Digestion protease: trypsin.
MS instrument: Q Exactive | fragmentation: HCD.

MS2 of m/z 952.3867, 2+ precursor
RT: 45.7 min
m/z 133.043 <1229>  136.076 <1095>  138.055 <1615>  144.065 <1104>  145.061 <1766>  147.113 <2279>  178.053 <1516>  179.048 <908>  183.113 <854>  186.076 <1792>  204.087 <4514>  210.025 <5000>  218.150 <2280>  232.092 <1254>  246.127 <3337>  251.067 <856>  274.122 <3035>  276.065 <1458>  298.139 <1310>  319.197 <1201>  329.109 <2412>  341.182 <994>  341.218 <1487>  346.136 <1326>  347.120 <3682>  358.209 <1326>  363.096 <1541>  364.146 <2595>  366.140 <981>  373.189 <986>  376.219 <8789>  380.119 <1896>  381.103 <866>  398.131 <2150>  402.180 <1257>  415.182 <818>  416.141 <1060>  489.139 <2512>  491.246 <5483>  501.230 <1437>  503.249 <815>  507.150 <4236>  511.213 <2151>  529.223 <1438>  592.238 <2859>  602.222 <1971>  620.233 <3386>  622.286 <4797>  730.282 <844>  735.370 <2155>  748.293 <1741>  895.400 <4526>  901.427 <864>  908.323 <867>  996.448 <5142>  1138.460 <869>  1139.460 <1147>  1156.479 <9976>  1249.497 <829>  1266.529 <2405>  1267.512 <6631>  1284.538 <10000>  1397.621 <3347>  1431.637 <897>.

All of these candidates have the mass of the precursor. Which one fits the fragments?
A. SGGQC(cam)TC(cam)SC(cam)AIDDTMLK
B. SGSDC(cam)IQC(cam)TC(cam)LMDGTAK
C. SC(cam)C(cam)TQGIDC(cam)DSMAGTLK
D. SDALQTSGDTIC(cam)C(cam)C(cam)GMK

B - SGSDC(cam)IQC(cam)TC(cam)LMDGTAK. b and y ions matched to peaks: 2 for A, 19 for B, 1 for C and 1 for D.

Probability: 99%
Ion assignments: {"imm C(cam)": 133.043, "b2": 145.061, "y1": 147.113, "y2": 218.150, "b3": 232.092, "internal C(cam)I-CO": 246.127, "internal C(cam)I": 274.122, "internal DC(cam)": 276.065, "y3": 319.197, "b4-H2O": 329.109, "b4": 347.120, "y4-H2O": 358.209, "internal SDC(cam)": 363.096, "y4": 376.219, "internal C(cam)IQ": 402.180, "b5-H2O": 489.139, "y5": 491.246, "b5": 507.150, "a6": 592.238, "b6-H2O": 602.222, "b6": 620.233, "y6": 622.286, "b7-H2O": 730.282, "y7": 735.370, "b7": 748.293, "y8": 895.400, "b8": 908.323, "y9": 996.448, "y10-H2O": 1138.460, "y10-NH3": 1139.460, "y10": 1156.479, "y11-H2O": 1266.529, "y11-NH3": 1267.512, "y11": 1284.538, "y12": 1397.621}